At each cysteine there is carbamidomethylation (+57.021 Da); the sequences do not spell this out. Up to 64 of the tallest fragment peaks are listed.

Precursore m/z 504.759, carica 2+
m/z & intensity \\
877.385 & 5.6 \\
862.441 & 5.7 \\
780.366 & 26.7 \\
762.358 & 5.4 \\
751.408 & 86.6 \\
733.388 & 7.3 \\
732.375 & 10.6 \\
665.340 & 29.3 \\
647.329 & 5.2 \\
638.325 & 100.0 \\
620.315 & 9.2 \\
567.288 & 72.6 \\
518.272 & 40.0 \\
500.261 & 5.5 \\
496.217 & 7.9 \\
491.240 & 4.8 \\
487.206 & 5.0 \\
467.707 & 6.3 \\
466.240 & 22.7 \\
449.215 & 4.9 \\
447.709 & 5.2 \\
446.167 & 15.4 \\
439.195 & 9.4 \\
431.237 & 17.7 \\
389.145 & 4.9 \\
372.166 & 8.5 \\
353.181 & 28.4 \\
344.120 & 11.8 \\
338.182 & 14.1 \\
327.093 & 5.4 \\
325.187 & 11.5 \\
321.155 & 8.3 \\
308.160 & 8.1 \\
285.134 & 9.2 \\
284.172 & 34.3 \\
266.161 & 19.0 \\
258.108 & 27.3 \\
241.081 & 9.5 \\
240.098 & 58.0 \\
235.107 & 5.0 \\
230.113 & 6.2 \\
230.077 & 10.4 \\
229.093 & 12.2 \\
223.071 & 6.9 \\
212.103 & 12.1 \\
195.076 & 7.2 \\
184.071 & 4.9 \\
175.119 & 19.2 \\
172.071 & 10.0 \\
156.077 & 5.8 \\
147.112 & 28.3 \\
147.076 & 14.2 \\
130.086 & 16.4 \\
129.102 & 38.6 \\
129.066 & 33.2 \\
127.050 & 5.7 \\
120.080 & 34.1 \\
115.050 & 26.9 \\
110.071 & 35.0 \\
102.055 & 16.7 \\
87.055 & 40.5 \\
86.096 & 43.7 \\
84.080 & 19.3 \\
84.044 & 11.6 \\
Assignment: EQLATQYR, 99%
Formula: C43H69N13O15
Intensity explained: 44%
Annotation:
638.325  y5
751.408  y6
567.288  y4
240.098  b2-18
86.096  immonium L/I
353.181  b3-18
258.108  b2
466.240  y3
175.119  y1
102.055  a1
338.182  y2
84.044  immonium E-18
241.081  b2-17
620.315  y5-18
321.155  y2-17
230.113  a2
862.441  y7-17
449.215  y3-17
Probably co-isolated: GGNDFSFHK, charge 2, m/z 504.73; its peaks: b2 115.050, y1 147.112, b3 229.093, y2 284.172, b4 344.120, y3 431.237, y4 518.272, y5 665.340, y6 780.366

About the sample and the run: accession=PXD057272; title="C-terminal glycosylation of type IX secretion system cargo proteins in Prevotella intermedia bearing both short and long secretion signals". Species sampled: Prevotella intermedia ATCC 25611 = DSM 20706. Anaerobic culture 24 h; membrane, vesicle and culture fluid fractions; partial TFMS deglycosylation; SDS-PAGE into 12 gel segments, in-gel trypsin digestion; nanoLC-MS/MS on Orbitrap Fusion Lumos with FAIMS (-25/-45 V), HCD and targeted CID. Peptides were produced with trypsin as the protease. The data come from Orbitrap Fusion Lumos.